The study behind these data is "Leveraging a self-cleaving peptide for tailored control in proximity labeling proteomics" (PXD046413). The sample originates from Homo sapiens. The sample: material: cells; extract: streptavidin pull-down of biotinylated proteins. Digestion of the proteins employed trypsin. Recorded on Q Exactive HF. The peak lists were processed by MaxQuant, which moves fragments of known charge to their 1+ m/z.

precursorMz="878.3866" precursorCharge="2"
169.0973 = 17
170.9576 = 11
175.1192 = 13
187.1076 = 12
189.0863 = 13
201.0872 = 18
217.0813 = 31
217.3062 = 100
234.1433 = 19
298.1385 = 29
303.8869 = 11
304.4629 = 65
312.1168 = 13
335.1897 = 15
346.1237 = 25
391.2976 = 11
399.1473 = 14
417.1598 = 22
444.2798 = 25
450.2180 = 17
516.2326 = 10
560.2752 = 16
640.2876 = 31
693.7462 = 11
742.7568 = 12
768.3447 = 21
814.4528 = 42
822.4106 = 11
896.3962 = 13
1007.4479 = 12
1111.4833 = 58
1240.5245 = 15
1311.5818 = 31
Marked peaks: {"234.1433": "y2 +SK", "335.1897": "y3 +T", "450.2180": "y4 +D", "640.2876": "y5 +W(kyn)", "768.3447": "y6 +Q", "896.3962": "y7 +Q", "1111.4833": "y9 +SQ", "1240.5245": "y10 +E", "1311.5818": "y11 +A", "187.1076": "b2 +VS", "516.2326": "b5 +EEA", "1007.4479": "y8-NH3", "169.0973": "b2-H2O", "298.1385": "b3-H2O", "346.1237": "internal-SEE", "417.1598": "internal-SEEA"}
Proposed peptides: {"VSEEAESQQQW(kyn)DTSK": "probable, 90%"}
Monoisotopic mass: 1754.7595 Da
Share of listed intensity explained: 45%
Cleavages seen: 10 of 14
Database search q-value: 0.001
Order not shown by the fragments: V1-S2, S7-Q8, S14-K15